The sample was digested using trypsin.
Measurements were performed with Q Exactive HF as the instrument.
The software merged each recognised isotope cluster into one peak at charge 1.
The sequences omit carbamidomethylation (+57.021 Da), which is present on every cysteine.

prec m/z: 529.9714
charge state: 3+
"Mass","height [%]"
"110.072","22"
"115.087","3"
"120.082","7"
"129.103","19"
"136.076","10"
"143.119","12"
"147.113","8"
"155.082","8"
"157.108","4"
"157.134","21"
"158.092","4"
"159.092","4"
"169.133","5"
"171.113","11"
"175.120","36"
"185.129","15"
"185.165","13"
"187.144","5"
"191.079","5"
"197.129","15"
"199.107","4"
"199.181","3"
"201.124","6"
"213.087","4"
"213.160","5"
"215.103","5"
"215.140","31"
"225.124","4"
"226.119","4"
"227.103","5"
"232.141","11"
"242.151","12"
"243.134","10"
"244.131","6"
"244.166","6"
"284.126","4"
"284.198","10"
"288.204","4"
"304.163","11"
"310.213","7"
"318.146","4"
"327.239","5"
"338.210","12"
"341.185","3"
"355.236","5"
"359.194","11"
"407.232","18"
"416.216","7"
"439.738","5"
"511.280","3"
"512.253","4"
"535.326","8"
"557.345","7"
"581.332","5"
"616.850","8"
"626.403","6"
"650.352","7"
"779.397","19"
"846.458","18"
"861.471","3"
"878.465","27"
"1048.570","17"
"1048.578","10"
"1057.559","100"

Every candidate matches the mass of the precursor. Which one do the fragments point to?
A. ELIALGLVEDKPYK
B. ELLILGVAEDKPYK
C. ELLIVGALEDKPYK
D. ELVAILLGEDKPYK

Select A (ELIALGLVEDKPYK). Matching b and y ions: 11 for A, 7 for B, 7 for C and 6 for D.

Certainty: 99%
Labelled peaks: 129.103: y_1-18, 136.076: immonium Y, 147.113: y_1, 215.140: a_2, 225.124: b_2-18, 242.151: internal ALG, 243.134: b_2, 284.198: internal LGL, 338.210: b_3-18, 341.185: internal DKP, 355.236: internal IALG, 407.232: y_3, 439.738: y_7(2+), 535.326: y_4, 581.332: y_10(2+), 616.850: y_11(2+), 650.352: y_5, 779.397: y_6, 878.465: y_7, 1048.570: y_9